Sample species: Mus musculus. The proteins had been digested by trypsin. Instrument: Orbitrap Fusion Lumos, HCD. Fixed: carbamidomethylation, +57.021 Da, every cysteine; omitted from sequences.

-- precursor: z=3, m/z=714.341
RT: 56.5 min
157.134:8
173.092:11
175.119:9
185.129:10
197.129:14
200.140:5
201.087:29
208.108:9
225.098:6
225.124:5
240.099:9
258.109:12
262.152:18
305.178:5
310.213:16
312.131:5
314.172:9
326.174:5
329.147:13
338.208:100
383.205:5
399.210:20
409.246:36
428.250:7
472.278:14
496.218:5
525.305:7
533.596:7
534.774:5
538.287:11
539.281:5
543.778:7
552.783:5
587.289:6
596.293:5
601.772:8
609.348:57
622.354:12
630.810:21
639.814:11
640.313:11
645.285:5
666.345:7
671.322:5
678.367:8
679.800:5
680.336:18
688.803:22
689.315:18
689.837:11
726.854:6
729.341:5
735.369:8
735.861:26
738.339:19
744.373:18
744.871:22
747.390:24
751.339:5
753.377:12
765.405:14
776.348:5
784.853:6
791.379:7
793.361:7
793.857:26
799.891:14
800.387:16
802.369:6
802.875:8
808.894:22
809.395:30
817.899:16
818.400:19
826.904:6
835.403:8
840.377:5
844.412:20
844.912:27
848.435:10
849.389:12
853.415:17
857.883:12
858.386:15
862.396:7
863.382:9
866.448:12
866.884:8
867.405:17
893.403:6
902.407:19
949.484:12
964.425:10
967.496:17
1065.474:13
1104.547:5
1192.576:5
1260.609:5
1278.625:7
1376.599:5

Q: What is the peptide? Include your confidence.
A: [Gln->pyro-Glu]-QLLAEQVSSHTTSS[Phospho]PLHSR
How sure: 0.98

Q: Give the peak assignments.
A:
175.12,y1
262.15,y2
399.21,y3
609.35,y5
305.18,y5 2+
776.35,y6
863.38,y7
964.43,y8
1065.47,y9
601.77,y10 2+
645.29,y11 2+
1376.60,y12
688.80,y12 2+
738.34,y13 2+
802.37,y14 2+
866.88,y15 2+
902.41,y16 2+
225.12,b2
338.21,b3
409.25,b4
538.29,b5
666.35,b6
1278.63,b12
639.81,b12 2+
678.37,y6-H3PO4
383.21,y7-H3PO4 2+
866.45,y8-H3PO4
967.50,y9-H3PO4
1104.55,y10-H3PO4
552.78,y10-H3PO4 2+
596.29,y11-H3PO4 2+
679.80,y12-H2O 2+
753.38,y14-H3PO4 2+
793.36,y14-H2O 2+
793.86,y14-NH3 2+
817.90,y15-H3PO4 2+
857.88,y15-H2O 2+
853.42,y16-H3PO4 2+
893.40,y16-H2O 2+
630.81,b12-H2O 2+
197.13,a2
310.21,a3
157.13,internal-LA-CO
173.09,internal-AE-CO
185.13,internal-LA
201.09,internal-AE
225.10,internal-SH
240.10,internal-EQ-H2O
258.11,internal-EQ
312.13,internal-SSH
314.17,internal-LAE
329.15,internal-AEQ
640.31,b12 2+ isotope
802.88,y14 2+ isotope
818.40,y15-H3PO4 2+ isotope
858.39,y15-H2O 2+ isotope